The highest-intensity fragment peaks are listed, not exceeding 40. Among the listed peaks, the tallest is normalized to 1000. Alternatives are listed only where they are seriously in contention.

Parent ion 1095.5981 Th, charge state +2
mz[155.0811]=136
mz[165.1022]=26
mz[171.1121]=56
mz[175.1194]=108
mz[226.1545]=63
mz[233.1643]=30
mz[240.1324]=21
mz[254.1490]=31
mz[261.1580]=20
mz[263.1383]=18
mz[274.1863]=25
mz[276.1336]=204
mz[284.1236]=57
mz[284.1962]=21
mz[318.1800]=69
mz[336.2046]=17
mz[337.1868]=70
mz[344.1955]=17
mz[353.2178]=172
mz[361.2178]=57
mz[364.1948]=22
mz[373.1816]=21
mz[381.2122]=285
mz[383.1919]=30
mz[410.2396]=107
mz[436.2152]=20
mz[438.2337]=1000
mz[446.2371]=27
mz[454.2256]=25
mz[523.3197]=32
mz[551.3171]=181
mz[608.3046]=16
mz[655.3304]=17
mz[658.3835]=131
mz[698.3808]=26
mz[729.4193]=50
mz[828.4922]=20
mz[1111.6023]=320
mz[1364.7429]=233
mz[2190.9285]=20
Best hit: [-17.0265]-QGVIGLFQPGVPGEVAPSLSVR
Est. probability: 99%
Chemical formula: C100H160N26O29
Calculated mass: 2189.1845 Da
Share of listed intensity explained: 92%
Backbone bonds with an ion: 12 of 21
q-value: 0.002
From protein: Type 2A encapsulin shell protein SrpI-like domain-containing protein (LMG27198_24460, A0A9W6GV50)
Position in protein: 247-268
Observed mass: 2189.182 Da
Ions assigned:
* 155.08 = internal PG
* 171.11 = internal IG
* 175.12 = y_1
* 233.16 = internal LF-CO
* 240.13 = a_3
* 254.15 = internal PGV
* 261.16 = internal LF
* 274.19 = y_2
* 276.13 = internal FQ
* 284.12 = internal PGE
* 284.20 = internal IGL
* 318.18 = internal GLF
* 344.20 = y_3-NH3
* 353.22 = a_4
* 361.22 = y_3
* 381.21 = b_4
* 383.19 = internal VPGE
* 410.24 = a_5
* 438.23 = b_5
* 446.24 = internal GLFQ
* 454.23 = internal PGEVA
* 523.32 = a_6
* 551.32 = b_6
* 658.38 = y_6
* 698.38 = b_7
* 729.42 = y_7
* 828.49 = y_8
* 1111.60 = y_11
* 1364.74 = y_14

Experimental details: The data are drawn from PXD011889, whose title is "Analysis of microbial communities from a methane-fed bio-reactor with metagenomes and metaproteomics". Microbial communities from a methane-fed bioreactor using selenate as the electron acceptor were studied to link community members to methane oxidation and selenate reduction. Metagenomes from biological replicates served as the protein database for metaproteomic detection of expressed proteins. Experimental condition: organism: bioreactor microbial community (Methylocystis, Pseudoxanthomonas, Meiothermus); treatment: methane with selenate as electron acceptor. Digestion protease: trypsin. MS/MS on Q Exactive Plus, fragmentation by HCD.